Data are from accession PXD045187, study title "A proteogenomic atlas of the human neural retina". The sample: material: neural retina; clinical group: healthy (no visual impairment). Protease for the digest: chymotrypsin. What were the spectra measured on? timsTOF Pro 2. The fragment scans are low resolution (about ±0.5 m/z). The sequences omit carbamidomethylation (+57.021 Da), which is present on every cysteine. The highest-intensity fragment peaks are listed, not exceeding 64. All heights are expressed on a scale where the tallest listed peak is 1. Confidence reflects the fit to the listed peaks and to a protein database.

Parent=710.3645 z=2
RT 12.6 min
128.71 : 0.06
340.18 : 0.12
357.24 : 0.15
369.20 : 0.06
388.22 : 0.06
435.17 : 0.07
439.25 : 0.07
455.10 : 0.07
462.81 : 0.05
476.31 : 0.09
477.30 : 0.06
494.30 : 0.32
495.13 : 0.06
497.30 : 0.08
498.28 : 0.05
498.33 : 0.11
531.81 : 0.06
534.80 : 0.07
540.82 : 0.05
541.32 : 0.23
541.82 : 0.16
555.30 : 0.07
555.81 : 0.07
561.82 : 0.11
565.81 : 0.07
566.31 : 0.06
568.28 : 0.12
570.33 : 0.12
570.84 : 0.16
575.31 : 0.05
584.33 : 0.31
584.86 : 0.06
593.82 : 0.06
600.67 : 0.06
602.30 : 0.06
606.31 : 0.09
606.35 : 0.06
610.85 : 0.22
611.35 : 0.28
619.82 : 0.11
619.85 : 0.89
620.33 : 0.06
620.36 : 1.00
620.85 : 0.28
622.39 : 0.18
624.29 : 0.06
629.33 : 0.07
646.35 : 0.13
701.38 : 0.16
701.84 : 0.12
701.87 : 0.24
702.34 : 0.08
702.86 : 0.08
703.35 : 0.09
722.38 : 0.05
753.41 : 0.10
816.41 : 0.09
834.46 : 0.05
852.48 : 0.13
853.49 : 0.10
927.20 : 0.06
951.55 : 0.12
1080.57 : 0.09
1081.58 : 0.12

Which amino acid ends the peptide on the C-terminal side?
Y (tyrosine).

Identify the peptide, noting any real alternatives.
KEVHKMVVESAY, probability 99%

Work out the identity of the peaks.
340.18 y3 or b3-17, 357.24 b3, 476.31 b4-18, 494.30 b4, 495.13 b4 iso1, 568.28 y5, 584.33 b10^2, 619.85 b11^2, 622.39 b5, 646.35 y11^2, 701.38 prec-18^2, 753.41 b6, 834.46 b7-18, 852.48 b7, 951.55 b8, 1080.57 b9